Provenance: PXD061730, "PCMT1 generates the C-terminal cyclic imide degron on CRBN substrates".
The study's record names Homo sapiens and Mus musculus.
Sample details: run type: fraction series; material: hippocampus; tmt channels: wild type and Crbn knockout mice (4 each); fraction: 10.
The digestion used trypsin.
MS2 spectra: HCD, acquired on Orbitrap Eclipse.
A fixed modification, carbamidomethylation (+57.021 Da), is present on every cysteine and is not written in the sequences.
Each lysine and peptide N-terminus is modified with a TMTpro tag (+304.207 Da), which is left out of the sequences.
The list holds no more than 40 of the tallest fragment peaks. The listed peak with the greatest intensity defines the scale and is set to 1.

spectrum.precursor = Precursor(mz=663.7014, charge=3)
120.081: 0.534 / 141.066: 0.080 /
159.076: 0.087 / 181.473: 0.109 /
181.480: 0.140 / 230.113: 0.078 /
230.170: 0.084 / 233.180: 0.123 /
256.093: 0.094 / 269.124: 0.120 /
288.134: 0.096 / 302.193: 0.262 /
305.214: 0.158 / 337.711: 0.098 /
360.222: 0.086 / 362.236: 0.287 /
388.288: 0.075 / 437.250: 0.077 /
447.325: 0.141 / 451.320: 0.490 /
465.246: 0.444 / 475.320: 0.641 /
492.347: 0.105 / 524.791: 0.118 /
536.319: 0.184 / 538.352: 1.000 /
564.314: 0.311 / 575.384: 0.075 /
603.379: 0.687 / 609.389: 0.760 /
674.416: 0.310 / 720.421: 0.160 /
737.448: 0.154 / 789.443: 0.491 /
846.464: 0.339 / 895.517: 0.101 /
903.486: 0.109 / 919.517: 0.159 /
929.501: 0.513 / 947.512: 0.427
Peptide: GIQADGTFGTQASK
Estimated probability: 99%
Modifications: only the fixed ones | Calculated mass: 1988.0824 Da | Mass error: -0.0 ppm | Matched intensity: 75% | Bond coverage: 12 of 13 | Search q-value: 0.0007 | Organism: Mus musculus | Cleavage: one end was not made by the enzyme | Order not fixed by the main ion series: G9-T10
Fragment matches: y2 538.352, y3 609.389, b3 603.379, b2 475.320, imm F 120.081, b7-H2O 929.501, b5 789.443, y1 451.320, b7 947.512, b6 846.464, b4 674.416, b1 362.236, y4-NH3 720.421, a7 919.517, whole tag 305.214, y4 737.448, a2 447.325, y6 895.517, internal GT 159.076, y4-H2O^2+ 360.222, internal GT-H2O 141.066, internal TQ 230.113, a3 575.384